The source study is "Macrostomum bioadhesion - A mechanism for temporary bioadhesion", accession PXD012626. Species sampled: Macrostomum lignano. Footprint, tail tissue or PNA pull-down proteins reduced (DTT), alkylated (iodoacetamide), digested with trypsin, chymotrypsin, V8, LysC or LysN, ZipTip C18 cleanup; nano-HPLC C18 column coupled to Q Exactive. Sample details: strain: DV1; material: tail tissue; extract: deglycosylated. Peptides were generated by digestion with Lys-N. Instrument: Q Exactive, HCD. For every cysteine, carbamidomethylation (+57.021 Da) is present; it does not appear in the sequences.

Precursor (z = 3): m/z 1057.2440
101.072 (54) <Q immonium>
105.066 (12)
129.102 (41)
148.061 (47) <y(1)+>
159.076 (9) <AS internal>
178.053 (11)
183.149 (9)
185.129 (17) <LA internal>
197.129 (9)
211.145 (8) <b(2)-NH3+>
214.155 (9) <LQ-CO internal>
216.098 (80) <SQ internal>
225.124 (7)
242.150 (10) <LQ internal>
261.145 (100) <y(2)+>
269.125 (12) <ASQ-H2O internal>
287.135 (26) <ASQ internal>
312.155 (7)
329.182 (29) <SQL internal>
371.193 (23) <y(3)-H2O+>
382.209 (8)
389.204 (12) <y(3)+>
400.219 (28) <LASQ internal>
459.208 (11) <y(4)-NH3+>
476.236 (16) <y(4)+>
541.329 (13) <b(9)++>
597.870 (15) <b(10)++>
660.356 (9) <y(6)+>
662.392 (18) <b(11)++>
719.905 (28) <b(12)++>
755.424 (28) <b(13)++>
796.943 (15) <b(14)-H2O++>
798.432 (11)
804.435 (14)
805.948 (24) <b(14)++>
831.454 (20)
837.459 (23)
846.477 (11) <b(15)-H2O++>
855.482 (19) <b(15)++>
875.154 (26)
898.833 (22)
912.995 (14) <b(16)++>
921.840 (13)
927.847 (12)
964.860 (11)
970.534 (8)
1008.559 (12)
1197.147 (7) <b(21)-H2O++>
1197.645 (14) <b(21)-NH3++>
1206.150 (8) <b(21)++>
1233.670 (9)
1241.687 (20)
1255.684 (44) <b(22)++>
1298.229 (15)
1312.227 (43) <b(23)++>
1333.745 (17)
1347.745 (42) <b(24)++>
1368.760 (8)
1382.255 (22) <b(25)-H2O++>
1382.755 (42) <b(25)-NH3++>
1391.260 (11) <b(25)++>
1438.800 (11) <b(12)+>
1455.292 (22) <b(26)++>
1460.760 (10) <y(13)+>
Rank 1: KVKQRLQAELEDATVDLERSTVLASQLE [0.99]
Mods: none
Precursor mass error: +3.5 ppm
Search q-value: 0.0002
Precursor neutral mass: 3168.710 Da
Stretches of unproven order: K1-E9, L17-T21